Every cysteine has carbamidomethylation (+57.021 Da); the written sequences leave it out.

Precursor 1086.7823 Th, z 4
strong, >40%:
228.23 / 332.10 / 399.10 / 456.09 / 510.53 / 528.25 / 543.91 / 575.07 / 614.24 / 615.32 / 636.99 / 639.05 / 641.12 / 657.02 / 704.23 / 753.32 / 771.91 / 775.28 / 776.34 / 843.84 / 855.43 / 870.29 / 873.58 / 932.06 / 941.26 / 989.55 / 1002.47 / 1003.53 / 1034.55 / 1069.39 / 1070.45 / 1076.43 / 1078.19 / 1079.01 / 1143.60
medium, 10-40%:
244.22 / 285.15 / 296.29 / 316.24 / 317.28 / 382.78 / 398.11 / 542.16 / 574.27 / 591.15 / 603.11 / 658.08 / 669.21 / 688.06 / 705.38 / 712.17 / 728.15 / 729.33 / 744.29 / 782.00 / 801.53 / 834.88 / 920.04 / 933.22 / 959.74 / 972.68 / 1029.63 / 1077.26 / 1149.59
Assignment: TTDVTGIIHLPEGVEM(+15.99)VM(+15.99)PGDNTEMNVELISTIAIEEGTR
Posterior probability: 40%
Lower-ranked matches: TTDVTGIIHLPEGVEM(+15.99)VMPGDNTEM(+15.99)NVELISTIAIEEGTR - 35%; TTDVTGIIHLPEGVEMVM(+15.99)PGDNTEM(+15.99)NVELISTIAIEEGTR - 15%
These differ only in where the modification sits.
From protein: Elongation factor Tu (tuf, P33166)
Measured neutral mass: 4343.100 Da
What each peak is for the leading candidate:
- b6 or b11++, 575.07
- y5, 591.15
- y6, 704.23
- y7, 775.28
- y7 isotope, 776.34
- b15++, 782.00
- b16++, 855.43
- y9, 989.55
- y10, 1076.43
- y10 isotope, 1077.26

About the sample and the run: Sample: Bacillus subtilis subsp. subtilis NCIB 3610 = ATCC 6051 = DSM 10. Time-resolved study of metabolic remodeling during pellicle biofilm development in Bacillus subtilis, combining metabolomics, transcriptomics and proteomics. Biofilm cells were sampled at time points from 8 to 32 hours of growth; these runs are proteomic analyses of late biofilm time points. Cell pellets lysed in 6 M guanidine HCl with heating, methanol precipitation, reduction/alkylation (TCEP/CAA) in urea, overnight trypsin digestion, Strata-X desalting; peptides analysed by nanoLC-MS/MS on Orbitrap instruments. Sample conditions: strain: NCIB 3610; material: pellicle biofilm cells; time: 32 h. Proteins were digested with trypsin. Spectra were acquired by HCD fragmentation. Low-resolution MS/MS; allow 0.5 m/z on fragment masses.